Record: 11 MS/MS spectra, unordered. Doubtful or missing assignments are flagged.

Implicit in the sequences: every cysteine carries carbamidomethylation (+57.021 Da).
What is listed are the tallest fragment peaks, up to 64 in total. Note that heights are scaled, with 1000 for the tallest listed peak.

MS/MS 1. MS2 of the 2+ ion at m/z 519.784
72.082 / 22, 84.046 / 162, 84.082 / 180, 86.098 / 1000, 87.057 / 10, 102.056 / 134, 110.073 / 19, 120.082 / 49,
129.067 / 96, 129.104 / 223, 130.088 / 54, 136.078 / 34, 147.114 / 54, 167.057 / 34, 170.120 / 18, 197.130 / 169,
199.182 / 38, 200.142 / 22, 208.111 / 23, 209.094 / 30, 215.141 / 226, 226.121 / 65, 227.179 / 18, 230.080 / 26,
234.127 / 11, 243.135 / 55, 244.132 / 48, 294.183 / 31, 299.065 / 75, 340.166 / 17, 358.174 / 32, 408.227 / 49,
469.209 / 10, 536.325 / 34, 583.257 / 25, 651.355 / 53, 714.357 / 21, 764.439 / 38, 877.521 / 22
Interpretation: no reliable match

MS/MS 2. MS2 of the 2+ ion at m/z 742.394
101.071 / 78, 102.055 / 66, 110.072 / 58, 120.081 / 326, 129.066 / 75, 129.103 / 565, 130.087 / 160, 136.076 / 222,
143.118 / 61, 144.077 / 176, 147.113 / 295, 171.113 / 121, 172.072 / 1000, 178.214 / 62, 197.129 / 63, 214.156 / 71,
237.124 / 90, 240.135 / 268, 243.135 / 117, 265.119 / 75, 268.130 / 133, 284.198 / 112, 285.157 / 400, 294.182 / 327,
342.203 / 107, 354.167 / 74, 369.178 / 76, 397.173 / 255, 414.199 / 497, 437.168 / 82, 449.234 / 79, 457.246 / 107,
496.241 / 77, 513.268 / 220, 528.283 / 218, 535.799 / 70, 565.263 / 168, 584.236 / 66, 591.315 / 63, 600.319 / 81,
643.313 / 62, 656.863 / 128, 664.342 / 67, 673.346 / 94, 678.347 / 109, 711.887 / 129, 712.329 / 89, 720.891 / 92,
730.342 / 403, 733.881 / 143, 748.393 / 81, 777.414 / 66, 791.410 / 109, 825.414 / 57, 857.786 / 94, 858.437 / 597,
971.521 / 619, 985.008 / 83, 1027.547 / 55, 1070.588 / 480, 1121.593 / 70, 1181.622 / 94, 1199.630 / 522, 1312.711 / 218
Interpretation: (+42.01)-Q(+0.98)IEVIKSDAYFK - probable, 90%
Residues the ladder does not order: none
Peak assignments:
ion	m/z
y8	971.52
y7	858.44
y1-H2O	129.10
y10	1199.63
y9	1070.59
y6	730.34
y2	294.18
imm(F)	120.08
y1	147.11
imm(Y)	136.08
y4	528.28
y11	1312.71
y1-NH3	130.09
p-NH3++	733.88
y11++	656.86
IE internal	243.14
y3	457.25
IEV internal	342.20
y10-H2O	1181.62
y6-H2O	712.33
SDAY internal	437.17
y10++	600.32
y9++	535.80
imm(E)	102.06
y10-H2O++	591.32
y5	643.31

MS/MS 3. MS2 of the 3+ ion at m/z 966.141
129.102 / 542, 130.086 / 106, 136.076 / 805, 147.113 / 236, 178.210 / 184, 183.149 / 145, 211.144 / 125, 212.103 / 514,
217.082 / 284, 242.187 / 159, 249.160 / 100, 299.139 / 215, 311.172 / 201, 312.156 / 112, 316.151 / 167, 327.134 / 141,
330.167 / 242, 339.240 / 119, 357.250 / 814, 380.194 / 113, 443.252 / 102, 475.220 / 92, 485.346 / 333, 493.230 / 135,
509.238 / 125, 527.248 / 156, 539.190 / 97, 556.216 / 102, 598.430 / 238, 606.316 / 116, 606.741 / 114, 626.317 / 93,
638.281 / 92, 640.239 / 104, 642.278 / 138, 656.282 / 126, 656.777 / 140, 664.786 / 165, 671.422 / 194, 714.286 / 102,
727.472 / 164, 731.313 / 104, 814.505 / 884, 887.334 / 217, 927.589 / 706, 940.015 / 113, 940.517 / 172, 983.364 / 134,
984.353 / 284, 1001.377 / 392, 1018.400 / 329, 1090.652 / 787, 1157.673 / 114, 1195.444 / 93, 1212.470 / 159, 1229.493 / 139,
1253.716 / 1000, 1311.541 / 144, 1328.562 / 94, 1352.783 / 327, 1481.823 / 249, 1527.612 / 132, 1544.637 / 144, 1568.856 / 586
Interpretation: (+42.01)-N(+0.98)DKWTGWSPNVSEVYYLSELKPIK - favoured, 70%; else (+42.01)-NDKWTGWSPN(+0.98)VSEVYYLSELKPIK - outside chance, 20%
Peak assignments for the first candidate:
ion	m/z
y10	1253.72
y7	814.51
y3	357.25
imm(Y)	136.08
y9	1090.65
y8	927.59
y13	1568.86
y1-H2O	129.10
PN internal	212.10
y4	485.35
y11	1352.78
SE internal	217.08
y12	1481.82
LSE internal	330.17
y5	598.43
y1	147.11
SPN internal	299.14
PNV internal	311.17
y16++ 13C	940.52
VSE internal	316.15
y6	727.47
y2-H2O	242.19
YYLS internal	527.25
PI-CO internal	183.15
YY internal	327.13
b11-NH3++ 13C	656.78
YLSE internal	493.23
b11-NH3++	656.28
PI internal	211.14
y3-H2O	339.24
y16++	940.02
LSE-H2O internal	312.16
y1-NH3	130.09
LSEL internal	443.25
PNVSEV internal	626.32

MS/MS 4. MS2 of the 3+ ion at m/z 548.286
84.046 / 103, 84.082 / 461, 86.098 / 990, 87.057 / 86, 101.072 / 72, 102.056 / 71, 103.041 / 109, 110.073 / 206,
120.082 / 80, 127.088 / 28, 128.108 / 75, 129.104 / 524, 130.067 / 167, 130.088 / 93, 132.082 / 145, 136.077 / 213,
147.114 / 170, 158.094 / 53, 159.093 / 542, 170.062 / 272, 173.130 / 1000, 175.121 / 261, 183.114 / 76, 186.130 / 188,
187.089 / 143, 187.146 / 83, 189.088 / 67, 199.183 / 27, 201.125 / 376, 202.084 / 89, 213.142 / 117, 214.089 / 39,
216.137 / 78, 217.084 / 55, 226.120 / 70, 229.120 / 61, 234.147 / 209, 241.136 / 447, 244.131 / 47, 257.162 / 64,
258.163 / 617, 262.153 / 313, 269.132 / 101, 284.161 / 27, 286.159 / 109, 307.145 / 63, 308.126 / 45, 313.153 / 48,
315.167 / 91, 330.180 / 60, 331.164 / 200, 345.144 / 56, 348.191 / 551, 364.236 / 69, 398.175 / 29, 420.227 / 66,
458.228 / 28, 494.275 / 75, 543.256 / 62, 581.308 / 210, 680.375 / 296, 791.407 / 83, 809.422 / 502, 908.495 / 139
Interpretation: no peptide assigned

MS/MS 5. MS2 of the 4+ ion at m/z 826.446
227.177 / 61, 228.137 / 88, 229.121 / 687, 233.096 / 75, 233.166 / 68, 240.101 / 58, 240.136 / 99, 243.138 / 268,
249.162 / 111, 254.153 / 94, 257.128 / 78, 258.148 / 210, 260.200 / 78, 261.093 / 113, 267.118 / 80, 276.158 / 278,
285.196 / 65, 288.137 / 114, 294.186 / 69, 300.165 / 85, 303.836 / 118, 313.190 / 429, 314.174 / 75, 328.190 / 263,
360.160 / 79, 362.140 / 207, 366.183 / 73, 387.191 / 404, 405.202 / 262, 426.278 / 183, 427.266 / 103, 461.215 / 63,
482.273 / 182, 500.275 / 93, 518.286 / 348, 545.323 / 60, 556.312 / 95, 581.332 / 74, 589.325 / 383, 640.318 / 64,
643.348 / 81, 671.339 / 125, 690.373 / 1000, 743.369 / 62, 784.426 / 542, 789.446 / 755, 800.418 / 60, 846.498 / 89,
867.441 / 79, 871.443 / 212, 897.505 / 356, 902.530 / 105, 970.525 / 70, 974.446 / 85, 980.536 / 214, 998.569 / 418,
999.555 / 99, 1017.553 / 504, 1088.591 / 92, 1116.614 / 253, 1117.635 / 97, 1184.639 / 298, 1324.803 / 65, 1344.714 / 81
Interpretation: unassigned

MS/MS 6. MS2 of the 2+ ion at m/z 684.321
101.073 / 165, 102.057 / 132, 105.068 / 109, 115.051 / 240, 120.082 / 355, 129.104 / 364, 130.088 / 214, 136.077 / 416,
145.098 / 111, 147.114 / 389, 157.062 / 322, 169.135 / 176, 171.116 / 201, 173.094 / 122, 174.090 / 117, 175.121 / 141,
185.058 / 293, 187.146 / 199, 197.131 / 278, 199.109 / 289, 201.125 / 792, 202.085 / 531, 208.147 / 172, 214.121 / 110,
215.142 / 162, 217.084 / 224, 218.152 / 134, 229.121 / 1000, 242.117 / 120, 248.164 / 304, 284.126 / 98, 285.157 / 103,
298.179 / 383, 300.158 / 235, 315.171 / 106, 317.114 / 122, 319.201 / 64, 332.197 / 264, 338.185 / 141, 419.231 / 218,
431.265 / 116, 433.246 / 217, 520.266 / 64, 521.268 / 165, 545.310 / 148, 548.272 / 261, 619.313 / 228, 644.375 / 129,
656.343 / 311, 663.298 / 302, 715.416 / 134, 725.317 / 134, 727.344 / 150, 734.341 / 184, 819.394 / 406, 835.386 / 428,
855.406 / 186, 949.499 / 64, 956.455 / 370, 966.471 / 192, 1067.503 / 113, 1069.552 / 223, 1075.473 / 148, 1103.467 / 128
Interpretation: SNDTSFAVNVNAK with an M+1 precursor - probable, 90%
Residues the ladder does not order: S1-N2, T4-F6
Peak assignments:
ion	m/z
y2-NH3	201.13
b2	202.09
y1	147.11
y1-H2O	129.10
imm(F)	120.08
b2-NH3	185.06
y3	332.20
y1-NH3	130.09
y5	545.31
y2	218.15
y7	715.42
y6	644.38
b3	317.11
a2	174.09
y4	431.27
y3-NH3	315.17
AVN internal	285.16

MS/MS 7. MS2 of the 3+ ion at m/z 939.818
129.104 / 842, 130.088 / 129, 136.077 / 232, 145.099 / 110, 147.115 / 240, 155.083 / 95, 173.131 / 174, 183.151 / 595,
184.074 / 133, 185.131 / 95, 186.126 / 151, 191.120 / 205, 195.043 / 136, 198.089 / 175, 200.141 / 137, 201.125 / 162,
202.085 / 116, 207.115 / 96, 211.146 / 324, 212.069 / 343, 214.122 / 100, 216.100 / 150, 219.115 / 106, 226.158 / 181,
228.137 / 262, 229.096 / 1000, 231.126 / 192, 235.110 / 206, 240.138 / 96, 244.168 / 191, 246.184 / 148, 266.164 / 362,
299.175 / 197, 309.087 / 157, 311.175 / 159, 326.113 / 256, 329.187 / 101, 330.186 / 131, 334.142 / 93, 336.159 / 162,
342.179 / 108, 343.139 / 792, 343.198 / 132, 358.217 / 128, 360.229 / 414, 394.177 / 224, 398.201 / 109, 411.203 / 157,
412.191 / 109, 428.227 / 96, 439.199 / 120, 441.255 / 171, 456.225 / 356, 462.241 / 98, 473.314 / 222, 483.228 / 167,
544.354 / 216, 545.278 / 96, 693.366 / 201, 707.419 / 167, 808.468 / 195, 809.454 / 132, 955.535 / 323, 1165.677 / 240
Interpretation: unassigned

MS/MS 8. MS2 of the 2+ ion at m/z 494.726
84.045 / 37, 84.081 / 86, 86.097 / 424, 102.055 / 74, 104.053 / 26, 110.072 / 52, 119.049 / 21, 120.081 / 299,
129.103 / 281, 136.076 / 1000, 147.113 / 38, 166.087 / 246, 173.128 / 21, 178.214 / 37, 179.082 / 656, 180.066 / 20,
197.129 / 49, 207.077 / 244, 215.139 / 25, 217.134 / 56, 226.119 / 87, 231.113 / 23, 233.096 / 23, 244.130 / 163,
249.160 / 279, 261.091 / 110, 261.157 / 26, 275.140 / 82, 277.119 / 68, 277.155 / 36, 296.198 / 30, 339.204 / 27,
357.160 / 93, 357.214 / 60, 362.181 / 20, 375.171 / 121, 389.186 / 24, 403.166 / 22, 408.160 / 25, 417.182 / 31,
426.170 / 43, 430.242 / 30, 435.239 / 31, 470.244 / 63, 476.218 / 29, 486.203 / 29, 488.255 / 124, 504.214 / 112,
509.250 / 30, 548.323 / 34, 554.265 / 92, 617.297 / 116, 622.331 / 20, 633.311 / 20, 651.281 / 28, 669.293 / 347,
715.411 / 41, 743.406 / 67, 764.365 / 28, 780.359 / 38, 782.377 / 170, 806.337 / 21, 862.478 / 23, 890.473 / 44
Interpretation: (+42.01)-YIDKMEF with an M+1 precursor - probable, 90%
Residues the ladder does not order: M5-E6
Peak assignments:
ion	m/z
imm(Y)	136.08
imm(L/I)	86.10
y5	669.29
imm(F)	120.08
y1	166.09
y6	782.38
DK internal	244.13
IDKM internal	488.26
DKM internal	375.17
DKME internal	504.21
ME internal	261.09
y4	554.27
imm(K-NH3)	84.08
imm(E)	102.06
y2-H2O	277.12
IDK internal	357.21
y3	426.17
imm(E-H2O)	84.05
y6-H2O	764.37
y5-H2O	651.28
imm(M)	104.05
y3-H2O	408.16
KME internal	389.19
ME-CO internal	233.10

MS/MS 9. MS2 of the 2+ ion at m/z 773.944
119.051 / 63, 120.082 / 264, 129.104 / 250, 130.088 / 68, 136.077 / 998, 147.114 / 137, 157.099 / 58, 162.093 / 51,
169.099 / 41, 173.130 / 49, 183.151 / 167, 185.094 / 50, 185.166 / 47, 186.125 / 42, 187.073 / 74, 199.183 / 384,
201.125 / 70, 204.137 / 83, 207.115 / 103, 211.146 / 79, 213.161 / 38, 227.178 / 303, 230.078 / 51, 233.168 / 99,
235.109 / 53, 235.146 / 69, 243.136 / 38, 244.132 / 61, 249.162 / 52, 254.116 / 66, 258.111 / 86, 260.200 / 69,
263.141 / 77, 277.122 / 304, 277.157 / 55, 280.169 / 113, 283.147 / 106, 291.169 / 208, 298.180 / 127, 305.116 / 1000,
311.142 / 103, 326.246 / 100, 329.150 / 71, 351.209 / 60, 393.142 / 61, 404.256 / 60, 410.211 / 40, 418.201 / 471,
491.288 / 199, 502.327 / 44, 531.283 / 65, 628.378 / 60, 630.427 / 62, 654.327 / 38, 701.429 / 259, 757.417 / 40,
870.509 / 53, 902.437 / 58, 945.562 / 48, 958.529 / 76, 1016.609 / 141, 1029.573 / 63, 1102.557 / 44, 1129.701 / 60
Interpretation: no reliable match

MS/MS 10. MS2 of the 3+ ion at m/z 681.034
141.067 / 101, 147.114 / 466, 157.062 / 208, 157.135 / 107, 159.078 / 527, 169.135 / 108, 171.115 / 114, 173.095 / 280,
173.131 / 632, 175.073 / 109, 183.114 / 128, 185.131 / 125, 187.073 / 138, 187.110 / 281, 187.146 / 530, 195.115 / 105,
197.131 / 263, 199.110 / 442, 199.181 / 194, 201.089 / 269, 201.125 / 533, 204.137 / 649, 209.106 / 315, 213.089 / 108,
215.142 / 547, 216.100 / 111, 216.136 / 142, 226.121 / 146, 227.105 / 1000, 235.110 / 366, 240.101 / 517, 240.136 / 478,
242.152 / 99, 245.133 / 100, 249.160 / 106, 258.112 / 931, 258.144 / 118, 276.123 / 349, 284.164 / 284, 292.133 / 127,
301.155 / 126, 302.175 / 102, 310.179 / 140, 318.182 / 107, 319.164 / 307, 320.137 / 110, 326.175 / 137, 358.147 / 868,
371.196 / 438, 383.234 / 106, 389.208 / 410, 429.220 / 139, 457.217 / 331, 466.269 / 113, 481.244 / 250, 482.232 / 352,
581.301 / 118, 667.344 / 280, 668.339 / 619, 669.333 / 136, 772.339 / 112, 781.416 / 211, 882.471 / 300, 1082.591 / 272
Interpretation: none found

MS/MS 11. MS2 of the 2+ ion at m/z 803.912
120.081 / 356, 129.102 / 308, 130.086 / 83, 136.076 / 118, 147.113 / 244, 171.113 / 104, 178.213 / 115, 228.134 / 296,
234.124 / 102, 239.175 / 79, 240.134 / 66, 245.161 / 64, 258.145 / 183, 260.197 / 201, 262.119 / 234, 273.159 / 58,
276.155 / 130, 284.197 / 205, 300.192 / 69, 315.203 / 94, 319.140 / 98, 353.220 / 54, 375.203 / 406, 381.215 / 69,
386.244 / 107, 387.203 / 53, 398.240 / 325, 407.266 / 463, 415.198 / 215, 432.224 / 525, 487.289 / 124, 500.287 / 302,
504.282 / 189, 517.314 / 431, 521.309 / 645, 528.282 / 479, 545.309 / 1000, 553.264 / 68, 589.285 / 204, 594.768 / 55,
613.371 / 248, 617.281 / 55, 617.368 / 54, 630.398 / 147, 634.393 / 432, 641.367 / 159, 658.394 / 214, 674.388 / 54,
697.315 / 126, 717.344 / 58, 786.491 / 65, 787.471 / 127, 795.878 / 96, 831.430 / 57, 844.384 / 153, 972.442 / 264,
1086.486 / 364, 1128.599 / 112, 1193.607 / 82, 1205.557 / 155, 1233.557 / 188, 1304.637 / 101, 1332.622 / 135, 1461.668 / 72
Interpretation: (+42.01)-SKNDNEKN(+0.98)INFIK - uncertain, 45%; else (+42.01)-SKNDNEKNINFIK with an M+1 precursor - outside chance, 20%; else (+42.01)-SKN(+0.98)DNEKNINFIK - outside chance, 20%; else (+42.01)-SKNDN(+0.98)EKNINFIK - outside chance, 10%
Peak assignments for the first candidate:
ion	m/z
y4	521.31
y3	407.27
y5	634.39
INF internal	375.20
imm(F)	120.08
y1-H2O	129.10
y1	147.11
y2	260.20
y4-NH3	504.28
b2	258.15
y1-NH3	130.09
b2-H2O	240.13
y5-NH3	617.37

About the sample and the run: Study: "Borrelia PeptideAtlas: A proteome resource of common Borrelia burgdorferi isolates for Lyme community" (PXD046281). Sample from Borreliella burgdorferi.